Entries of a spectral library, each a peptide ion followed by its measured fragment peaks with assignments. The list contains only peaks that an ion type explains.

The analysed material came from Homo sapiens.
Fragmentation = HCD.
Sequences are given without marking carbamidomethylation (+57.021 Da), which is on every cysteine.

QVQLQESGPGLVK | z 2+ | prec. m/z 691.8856
101.071 = 23 = a1; 129.102 = 3 = y1-18
130.086 = 5 = y1-17; 147.112 = 13 = y1
211.107 = 13 = b2-17; 214.154 = 2 = int. QL-28
228.134 = 4 = b2; 242.149 = 7 = int. QL
246.180 = 14 = y2; 258.108 = 6 = int. QE
339.165 = 100 = b3-17; 353.180 = 4 = int. LQE-18
359.264 = 2 = y3; 370.207 = 2 = int. QLQ
371.191 = 3 = int. LQE; 448.744 = 4 = y9-18^2
452.249 = 16 = b4-17; 513.337 = 9 = y5
569.315 = 5 = y11-18^2; 570.359 = 17 = y6
580.306 = 4 = b5-17; 657.391 = 29 = y7
709.349 = 6 = b6-17; 768.421 = 8 = y8-18
786.433 = 41 = y8; 896.482 = 4 = y9-18
897.466 = 18 = y9-17; 914.491 = 26 = y9
1027.576 = 13 = y10
Confidence in the match: 99%

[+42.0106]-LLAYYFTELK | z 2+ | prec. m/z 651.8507
120.081 = 6 = Imm-F; 128.107 = 9 = a1
129.103 = 8 = y1-18; 130.086 = 5 = y1-17
136.076 = 32 = Imm-Y; 147.113 = 11 = y1
156.102 = 6 = b1; 157.134 = 11 = int. LA-28
185.129 = 8 = int. LA; 260.197 = 19 = y2
269.186 = 100 = b2; 283.144 = 6 = int. YF-28
299.139 = 15 = int. YY-28; 311.138 = 6 = int. YF
327.134 = 11 = int. YY; 340.223 = 41 = b3
344.180 = 5 = int. TEL; 360.155 = 7 = int. FTE-18
371.229 = 11 = y3-18; 378.166 = 8 = int. FTE
389.238 = 9 = y3; 394.176 = 7 = int. YFT-18
398.171 = 6 = int. AYY; 412.187 = 6 = int. YFT
490.287 = 23 = y4; 503.288 = 8 = b4
541.228 = 6 = int. YFTE; 637.357 = 28 = y5
800.418 = 40 = y6; 963.482 = 44 = y7
1034.519 = 33 = y8
Confidence in the match: 99%

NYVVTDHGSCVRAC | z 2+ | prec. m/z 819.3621
250.118 = 85 = a2; 278.113 = 100 = b2
282.119 = 11 = int. HGS; 377.181 = 100 = b3
473.702 = 18 = y8^2; 476.249 = 11 = b4
581.736 = 18 = y10^2; 631.274 = 30 = y11^2
680.807 = 28 = y12^2; 752.319 = 11 = y6
809.337 = 71 = y7; 946.395 = 76 = y8
1061.420 = 33 = y9; 1162.470 = 76 = y10
1261.537 = 70 = y11; 1360.609 = 18 = y12
Confidence in the match: 99%

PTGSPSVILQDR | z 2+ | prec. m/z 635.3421
171.112 = 18 = a2; 175.118 = 11 = y1
199.106 = 20 = b2; 238.118 = 5 = b3-18
256.129 = 6 = b3; 315.165 = 4 = a4
325.149 = 12 = b4-18; 343.161 = 26 = b4
418.202 = 7 = y3; 464.264 = 4 = y8^2
464.766 = 4 = y8^2 iso1; 531.287 = 6 = y4
626.330 = 6 = parent-18^2; 644.369 = 14 = y5
743.431 = 5 = y6; 830.468 = 7 = y7
927.525 = 100 = y8; 1014.549 = 7 = y9
1071.580 = 53 = y10; 1172.609 = 21 = y11
Confidence in the match: 99%